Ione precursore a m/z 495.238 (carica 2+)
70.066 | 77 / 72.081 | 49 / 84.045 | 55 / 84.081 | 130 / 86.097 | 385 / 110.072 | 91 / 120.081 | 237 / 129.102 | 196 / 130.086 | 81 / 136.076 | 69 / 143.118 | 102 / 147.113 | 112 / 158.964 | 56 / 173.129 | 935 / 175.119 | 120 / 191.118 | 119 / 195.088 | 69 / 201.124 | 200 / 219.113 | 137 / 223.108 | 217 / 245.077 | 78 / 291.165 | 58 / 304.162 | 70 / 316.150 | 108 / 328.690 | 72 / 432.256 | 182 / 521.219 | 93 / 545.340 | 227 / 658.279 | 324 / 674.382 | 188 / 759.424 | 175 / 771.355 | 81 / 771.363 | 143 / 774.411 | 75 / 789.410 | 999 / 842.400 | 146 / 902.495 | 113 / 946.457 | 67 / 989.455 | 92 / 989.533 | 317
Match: FALHDDGSK
Certainty: 99%
Share of listed intensity explained: 33%; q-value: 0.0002; Precursor neutral mass: 988.461 Da
Fragment matches:
70.066 | 77 none / 72.081 | 49 none / 84.045 | 55 none / 84.081 | 130 Imm-K-NH3 / 86.097 | 385 Imm-L/I / 110.072 | 91 Imm-H / 120.081 | 237 Imm-F / 129.102 | 196 y1-H2O+ / 130.086 | 81 y1-NH3+ / 136.076 | 69 none / 143.118 | 102 none / 147.113 | 112 y1+ / 158.964 | 56 none / 173.129 | 935 none / 175.119 | 120 none / 191.118 | 119 a2+ / 195.088 | 69 y4-NH3++ / 201.124 | 200 none / 219.113 | 137 b2+ / 223.108 | 217 none / 245.077 | 78 none / 291.165 | 58 y3+ / 304.162 | 70 none / 316.150 | 108 none / 328.690 | 72 none / 432.256 | 182 none / 521.219 | 93 y5+ / 545.340 | 227 none / 658.279 | 324 y6+ / 674.382 | 188 none / 759.424 | 175 none / 771.355 | 81 none / 771.363 | 143 y7+ / 774.411 | 75 none / 789.410 | 999 none / 842.400 | 146 y8+ / 902.495 | 113 none / 946.457 | 67 none / 989.455 | 92 none / 989.533 | 317 none

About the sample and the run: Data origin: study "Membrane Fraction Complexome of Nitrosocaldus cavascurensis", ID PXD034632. Sample origin: Candidatus Nitrosocaldus cavascurensis. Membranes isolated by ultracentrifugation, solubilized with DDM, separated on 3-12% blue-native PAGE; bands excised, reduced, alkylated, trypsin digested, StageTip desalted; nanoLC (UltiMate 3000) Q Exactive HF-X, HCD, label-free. Sample conditions: material: cell membrane fraction; medium: freshwater medium with 1 mM ammonium chloride and 1 mM pyruvate; setting: bioreactor batch culture at 68 °C, pH 7.0; extract: n-dodecyl-beta-D-maltoside solubilized membrane proteins, blue-native PAGE gel bands. Digested with trypsin. The peak lists were processed by MaxQuant, which moves fragments of known charge to their 1+ m/z.